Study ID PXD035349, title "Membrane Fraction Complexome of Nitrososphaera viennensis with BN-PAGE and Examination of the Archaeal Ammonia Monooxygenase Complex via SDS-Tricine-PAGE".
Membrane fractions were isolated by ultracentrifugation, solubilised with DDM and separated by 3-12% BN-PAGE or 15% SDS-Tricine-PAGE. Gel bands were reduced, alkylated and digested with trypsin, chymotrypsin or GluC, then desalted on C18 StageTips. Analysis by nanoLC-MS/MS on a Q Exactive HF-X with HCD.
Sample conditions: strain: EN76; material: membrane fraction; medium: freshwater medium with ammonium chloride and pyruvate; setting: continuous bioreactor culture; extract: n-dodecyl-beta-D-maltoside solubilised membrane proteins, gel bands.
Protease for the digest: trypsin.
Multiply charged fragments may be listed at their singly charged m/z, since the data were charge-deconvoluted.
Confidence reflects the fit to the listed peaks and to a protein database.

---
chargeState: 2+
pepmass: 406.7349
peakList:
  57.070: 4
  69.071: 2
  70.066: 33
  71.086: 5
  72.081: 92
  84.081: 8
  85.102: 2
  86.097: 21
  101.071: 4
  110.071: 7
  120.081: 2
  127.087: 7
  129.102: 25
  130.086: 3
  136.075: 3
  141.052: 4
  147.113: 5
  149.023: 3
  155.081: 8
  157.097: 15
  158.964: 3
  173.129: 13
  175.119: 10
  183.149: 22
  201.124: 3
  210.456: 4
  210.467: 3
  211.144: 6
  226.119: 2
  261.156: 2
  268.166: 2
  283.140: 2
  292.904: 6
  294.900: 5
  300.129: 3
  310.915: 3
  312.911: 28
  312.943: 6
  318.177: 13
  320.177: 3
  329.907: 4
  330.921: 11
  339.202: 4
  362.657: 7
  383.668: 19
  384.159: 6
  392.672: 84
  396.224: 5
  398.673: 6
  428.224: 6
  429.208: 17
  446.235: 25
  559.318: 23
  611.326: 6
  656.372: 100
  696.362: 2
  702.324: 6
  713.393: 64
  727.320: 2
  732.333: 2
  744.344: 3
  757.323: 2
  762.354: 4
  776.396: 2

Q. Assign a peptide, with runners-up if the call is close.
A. VGPIQGNK (confidence 99%)

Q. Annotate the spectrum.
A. P immonium at 70.066, V immonium at 72.081, K-NH3 immonium at 84.081, L/I immonium at 86.097, Q immonium at 101.071, int. GP-CO at 127.087, a(2) at 129.102, y(1)-NH3 at 130.086, y(1) at 147.113, int. GP at 155.081, b(2) at 157.097, int. PI-CO at 183.149, int. PI at 211.144, y(2) at 261.156, int. GPI at 268.166, int. QGN at 300.129, y(3) at 318.177, y(6)-NH3^2+ at 320.177, int. PIQ at 339.202, int. GPIQ at 396.224, y(4)-H2O at 428.224, y(4)-NH3 at 429.208, y(4) at 446.235, y(5) at 559.318, y(6) at 656.372, y(7)-NH3 at 696.362, y(7) at 713.393

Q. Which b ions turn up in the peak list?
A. b2.

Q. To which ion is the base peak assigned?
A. Identity of m/z 656.372: y(6) - the last 6 residues (PIQGNK), charge 1+.

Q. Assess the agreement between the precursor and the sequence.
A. The theoretical value, m/z 406.7349, yields a relative error of +0.1 ppm.